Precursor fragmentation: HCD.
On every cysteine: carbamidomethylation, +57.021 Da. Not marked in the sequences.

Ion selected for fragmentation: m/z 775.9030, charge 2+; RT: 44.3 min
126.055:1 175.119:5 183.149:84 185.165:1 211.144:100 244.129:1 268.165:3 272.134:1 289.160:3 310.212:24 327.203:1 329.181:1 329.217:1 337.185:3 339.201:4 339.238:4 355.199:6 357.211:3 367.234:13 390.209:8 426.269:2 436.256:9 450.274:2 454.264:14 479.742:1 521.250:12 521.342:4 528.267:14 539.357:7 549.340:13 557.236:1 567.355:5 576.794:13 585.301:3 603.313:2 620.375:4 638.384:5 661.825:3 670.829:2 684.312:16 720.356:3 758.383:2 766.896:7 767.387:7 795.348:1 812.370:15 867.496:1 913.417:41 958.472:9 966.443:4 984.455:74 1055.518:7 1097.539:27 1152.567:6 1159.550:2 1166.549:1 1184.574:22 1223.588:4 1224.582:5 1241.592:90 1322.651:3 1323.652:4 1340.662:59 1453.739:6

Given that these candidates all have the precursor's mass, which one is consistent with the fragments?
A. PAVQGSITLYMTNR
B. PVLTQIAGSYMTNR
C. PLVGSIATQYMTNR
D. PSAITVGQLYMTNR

Option C: PLVGSIATQYMTNR. b and y ions with a match: 8 for A, 9 for B, 21 for C and 7 for D.

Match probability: 99%
Labelled peaks: [(175.12, "y1"), (183.15, "a2"), (211.14, "b2"), (244.13, "internal VGS"), (272.13, "y2-NH3"), (289.16, "y2"), (310.21, "b3"), (329.18, "internal GSIA"), (339.24, "a4"), (357.21, "internal LVGS"), (367.23, "b4"), (390.21, "y3"), (426.27, "a5"), (436.26, "b5-H2O"), (454.26, "b5"), (521.25, "y4"), (539.36, "a6"), (549.34, "b6-H2O"), (567.36, "b6"), (620.38, "b7-H2O"), (638.38, "b7"), (661.83, "y12-H2O^2"), (670.83, "y12^2"), (684.31, "y5"), (766.90, "precursor-H2O^2"), (767.39, "precursor-NH3^2"), (795.35, "y6-NH3"), (812.37, "y6"), (867.50, "b9"), (913.42, "y7"), (966.44, "y8-H2O"), (984.46, "y8"), (1097.54, "y9"), (1184.57, "y10"), (1223.59, "y11-H2O"), (1224.58, "y11-H2O 13C"), (1241.59, "y11"), (1322.65, "y12-H2O"), (1323.65, "y12-H2O 13C"), (1340.66, "y12"), (1453.74, "y13")]